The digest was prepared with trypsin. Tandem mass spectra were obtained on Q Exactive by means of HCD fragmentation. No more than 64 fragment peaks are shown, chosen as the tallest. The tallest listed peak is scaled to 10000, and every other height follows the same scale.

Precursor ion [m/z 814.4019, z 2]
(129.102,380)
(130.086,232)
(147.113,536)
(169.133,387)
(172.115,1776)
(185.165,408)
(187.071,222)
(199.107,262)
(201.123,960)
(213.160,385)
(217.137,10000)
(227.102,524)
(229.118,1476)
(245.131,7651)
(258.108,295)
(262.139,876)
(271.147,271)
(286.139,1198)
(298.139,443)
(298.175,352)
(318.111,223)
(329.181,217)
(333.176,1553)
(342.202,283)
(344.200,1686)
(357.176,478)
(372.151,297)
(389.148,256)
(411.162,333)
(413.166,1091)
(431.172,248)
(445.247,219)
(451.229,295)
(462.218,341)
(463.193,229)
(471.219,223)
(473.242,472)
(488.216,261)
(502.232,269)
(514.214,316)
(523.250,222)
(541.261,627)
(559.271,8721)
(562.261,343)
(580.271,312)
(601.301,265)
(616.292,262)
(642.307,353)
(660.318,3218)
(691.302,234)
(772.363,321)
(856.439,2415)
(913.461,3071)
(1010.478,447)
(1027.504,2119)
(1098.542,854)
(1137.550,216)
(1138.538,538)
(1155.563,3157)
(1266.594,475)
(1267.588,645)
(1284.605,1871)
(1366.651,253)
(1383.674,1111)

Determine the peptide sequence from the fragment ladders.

Neutral precursor mass: 1626.789 Da, from m/z 814.4019 at charge 2+.

y ladder as read from the C-terminus, with water plus a proton (19.018) as the base:
y1 147.113: +128.095 = K
y2 262.139: +115.026 = D
y3 333.176: +71.037 = A
y4 462.218: +129.042 = E
y5 559.271: +97.053 = P
y6 660.318: +101.047 = T
y8 856.439: +196.121 = possibly P + V (order not shown)
y9 913.461: +57.022 = G
y10 1027.504: +114.043 = N
y11 1098.542: +71.038 = A
y12 1155.563: +57.021 = G
y13 1284.605: +129.042 = E
y14 1383.674: +99.069 = V
Difference between MH+ and the last y ion: 244.12 = possibly F + P, or L/I + M (order not shown)

b series, read from the N-terminus, beginning at a proton (1.007):
b2 245.131: +244.124 = possibly F + P, or L/I + M (order not shown)
b3 344.200: +99.069 = V
b4 473.242: +129.042 = E
b(n) 601.301: +128.059 = possibly Q, or A + G (order not shown)
b(n) 772.363: +171.062 = possibly G + N (order not shown)

The steps fix [244.124]VEGANG[196.121]TPEADK, where a mass stands for residues that they leave open.

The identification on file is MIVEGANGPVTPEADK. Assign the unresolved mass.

MI weighs 244.125, for the gap of 244.124.
PV weighs 196.121, for the gap of 196.121.
Its calculated mass is 1626.792 Da, and the precursor gives 1626.789.

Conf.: near certain
Peaks accounted for: 129.10: y1-H2O, 130.09: y1-NH3, 147.11: y1, 185.17: internal-IV-CO, 187.07: internal-EG, 199.11: internal-TP, 201.12: internal-VT, 213.16: internal-IV, 217.14: a2, 227.10: internal-PE, 229.12: internal-VE, 245.13: b2, 258.11: internal-EGA, 262.14: y2, 286.14: internal-VEG, 298.14: internal-PEA, 298.18: internal-PVT, 333.18: y3, 342.20: internal-IVE, 344.20: b3, 357.18: internal-VEGA, 372.15: internal-EGAN, 413.17: internal-PEAD, 445.25: a4, 462.22: y4, 473.24: b4, 541.26: y5-H2O, 559.27: y5, 601.30: b6, 642.31: y6-H2O, 660.32: y6, 772.36: b8, 856.44: y8, 913.46: y9, 1010.48: y10-NH3, 1027.50: y10, 1098.54: y11, 1137.55: y12-H2O, 1138.54: y12-NH3, 1155.56: y12, 1266.59: y13-H2O, 1267.59: y13-NH3, 1284.61: y13, 1383.67: y14